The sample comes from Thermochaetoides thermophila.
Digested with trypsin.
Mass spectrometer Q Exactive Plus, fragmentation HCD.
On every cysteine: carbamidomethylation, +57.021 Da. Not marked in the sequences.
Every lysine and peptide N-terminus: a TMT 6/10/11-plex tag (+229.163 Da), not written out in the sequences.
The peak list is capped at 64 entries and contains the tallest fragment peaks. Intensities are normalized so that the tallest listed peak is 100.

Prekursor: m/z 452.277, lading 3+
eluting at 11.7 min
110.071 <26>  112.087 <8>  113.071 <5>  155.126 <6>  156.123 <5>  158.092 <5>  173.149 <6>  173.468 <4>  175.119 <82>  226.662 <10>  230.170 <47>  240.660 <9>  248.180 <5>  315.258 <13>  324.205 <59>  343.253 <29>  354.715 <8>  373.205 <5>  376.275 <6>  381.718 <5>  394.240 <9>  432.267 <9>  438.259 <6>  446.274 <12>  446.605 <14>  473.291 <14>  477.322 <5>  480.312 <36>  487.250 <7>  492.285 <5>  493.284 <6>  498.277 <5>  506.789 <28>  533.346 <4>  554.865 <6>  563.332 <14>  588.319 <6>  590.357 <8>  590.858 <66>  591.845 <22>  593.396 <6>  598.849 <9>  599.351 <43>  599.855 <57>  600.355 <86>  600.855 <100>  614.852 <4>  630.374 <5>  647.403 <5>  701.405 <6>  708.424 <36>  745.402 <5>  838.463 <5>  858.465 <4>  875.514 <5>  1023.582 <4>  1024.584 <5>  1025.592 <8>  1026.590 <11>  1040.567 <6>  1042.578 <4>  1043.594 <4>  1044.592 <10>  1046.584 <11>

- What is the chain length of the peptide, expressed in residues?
  A total of 7 residues.

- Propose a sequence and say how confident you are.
  LHLDKDR
Match confidence: 99%
Other candidates: n/a

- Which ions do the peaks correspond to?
  175.119 y1
590.858 b6^2+
324.205 y3^2+
230.170 tag ion
708.424 b4
480.312 b2
343.253 b1
506.789 y6^2+
110.071 imm. H
446.605 p-17^3+
473.291 int. DK
315.258 a1
446.274 p-18^3+
240.660 b2^2+
354.715 b4^2+
112.087 imm. R-17
438.259 y5^2+
588.319 int. DKD
593.396 b3
701.405 int. LDKD
630.374 y3-17
381.718 y4^2+
647.403 y3
498.277 y6-17^2+
875.514 y5
745.402 y4-17
373.205 y4-17^2+
158.092 y1-17
533.346 b5^2+

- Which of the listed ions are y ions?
  y1, y3, y4, y5 and y6.

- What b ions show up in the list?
  b1, b2, b3, b4, b5 and b6.